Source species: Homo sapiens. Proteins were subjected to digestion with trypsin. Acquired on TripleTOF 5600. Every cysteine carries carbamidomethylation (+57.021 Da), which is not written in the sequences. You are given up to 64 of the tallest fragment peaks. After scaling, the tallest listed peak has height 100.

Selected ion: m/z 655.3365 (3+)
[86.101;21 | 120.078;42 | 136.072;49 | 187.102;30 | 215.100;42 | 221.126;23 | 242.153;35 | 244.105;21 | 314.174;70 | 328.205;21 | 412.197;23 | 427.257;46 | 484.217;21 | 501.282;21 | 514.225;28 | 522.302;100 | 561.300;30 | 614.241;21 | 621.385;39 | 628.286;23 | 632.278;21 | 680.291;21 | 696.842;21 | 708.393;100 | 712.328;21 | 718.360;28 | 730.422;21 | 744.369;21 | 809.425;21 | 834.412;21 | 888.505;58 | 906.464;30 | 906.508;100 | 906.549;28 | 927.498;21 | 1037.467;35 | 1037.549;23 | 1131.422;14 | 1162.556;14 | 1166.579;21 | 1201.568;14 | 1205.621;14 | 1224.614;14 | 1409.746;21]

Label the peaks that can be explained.
522.302 (y4); 708.393 (y6 +SV); 906.508 (y8 +PT); 1037.549 (y9 +M); 1166.579 (y10 +E); 215.100 (b2 +DV); 314.174 (b3 +V); 427.257 (b4 +L); 888.505 (y8-H2O); 1205.621 (y11-H2O); 696.842 (y12-NH3++)

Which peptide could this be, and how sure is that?
DVVLQWGEMPTSVAYIR, near certain

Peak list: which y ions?
y4, y6, y8, y9 and y10.

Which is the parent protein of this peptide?
Mitogen-activated protein kinase kinase kinase kinase 4 (MAP4K4, O95819), residues 1153 to 1169.

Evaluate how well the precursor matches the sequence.
Theoretical m/z = 655.3364, thus error = +0.2 ppm.